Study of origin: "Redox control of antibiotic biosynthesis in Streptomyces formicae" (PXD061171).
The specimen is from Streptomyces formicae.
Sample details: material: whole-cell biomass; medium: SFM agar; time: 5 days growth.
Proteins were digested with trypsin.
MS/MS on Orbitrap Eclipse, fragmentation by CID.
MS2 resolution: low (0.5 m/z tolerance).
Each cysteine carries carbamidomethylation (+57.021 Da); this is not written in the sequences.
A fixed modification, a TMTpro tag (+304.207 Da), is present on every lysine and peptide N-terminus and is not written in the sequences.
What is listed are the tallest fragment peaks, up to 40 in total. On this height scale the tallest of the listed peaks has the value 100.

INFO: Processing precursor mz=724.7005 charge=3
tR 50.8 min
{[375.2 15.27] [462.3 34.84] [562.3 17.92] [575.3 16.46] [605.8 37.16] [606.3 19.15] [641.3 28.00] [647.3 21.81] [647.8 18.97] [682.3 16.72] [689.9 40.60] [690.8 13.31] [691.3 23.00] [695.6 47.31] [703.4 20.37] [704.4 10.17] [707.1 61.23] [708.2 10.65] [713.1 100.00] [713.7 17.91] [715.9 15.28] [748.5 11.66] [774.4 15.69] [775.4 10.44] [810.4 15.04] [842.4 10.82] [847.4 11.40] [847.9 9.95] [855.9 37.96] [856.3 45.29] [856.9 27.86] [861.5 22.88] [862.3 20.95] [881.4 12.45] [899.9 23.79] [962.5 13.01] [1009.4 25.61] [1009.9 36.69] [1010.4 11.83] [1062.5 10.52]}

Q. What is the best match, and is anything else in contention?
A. VQYDAQNSTSAQISEAR - 0.99

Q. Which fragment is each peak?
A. 375.2 y3 | 462.3 y4 | 575.3 y5 | 703.4 y6 | 774.4 y7 | 861.5 y8 | 962.5 y9 | 682.3 y13(2+) | 810.4 b4 | 881.4 b5 | 1009.4 b6 | 605.8 b8(2+) | 856.3 b13(2+) | 647.3 b9-H2O(2+) | 704.4 y6 iso1

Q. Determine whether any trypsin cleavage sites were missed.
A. Zero.